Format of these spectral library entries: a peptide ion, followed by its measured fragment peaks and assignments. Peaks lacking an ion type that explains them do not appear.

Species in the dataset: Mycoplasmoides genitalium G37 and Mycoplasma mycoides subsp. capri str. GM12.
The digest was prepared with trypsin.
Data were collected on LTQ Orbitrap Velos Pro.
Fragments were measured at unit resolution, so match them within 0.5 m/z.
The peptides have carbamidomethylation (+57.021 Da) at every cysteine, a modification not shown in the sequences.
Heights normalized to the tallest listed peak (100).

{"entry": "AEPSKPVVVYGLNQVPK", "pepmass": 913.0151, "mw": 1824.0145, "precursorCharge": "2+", "x": [755.4, 1017.7, 1070.6, 1116.7, 1312.9, 1440.8, 1581.9, 1607.0, 1625.0], "i": [8, 10, 8, 6, 81, 7, 18, 5, 100], "assignment": ["y7+", "y9+", "b10+", "y10+", "y12+", "y13+", "b15+", "y15-H2O+", "y15+"]}
Assignment confidence: 99%